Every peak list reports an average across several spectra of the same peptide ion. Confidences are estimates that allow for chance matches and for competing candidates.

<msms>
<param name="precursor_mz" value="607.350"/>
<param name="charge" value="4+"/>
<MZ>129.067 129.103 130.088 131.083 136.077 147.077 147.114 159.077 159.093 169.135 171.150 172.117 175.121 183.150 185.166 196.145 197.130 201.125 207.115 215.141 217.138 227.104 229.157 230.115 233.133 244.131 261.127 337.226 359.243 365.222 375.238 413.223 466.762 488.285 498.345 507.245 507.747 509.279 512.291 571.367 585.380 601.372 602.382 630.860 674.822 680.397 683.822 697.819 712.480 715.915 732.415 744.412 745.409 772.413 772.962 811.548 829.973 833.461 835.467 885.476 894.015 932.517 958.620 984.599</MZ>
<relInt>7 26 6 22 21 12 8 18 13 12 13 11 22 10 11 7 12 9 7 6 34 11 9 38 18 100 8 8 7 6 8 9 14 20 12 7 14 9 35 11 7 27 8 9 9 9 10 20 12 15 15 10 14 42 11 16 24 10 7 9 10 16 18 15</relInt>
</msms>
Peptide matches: {"QLIDGIKDLAVQYRDIPLLSR": 0.90}
Modifications: none | Bonds covered: 8 of 20 | Source protein: Adenylosuccinate lyase (purB, P0AB89) | Protein positions: 149-169 | Order taken from the database: Q1-I6, D8-L9, Q12-I16, P17-L18, L19-S20
What each peak is: 829.973 y14++, 175.121 y1, 136.077 imm Y, 715.915 y12++, 894.015 y15++, 680.397 y11++, 509.279 b5-H2O, 630.860 y10++, 375.238 y3, 337.226 b3-H2O, 585.380 y5

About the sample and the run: Species of origin: Escherichia coli. Spectra were acquired by HCD fragmentation.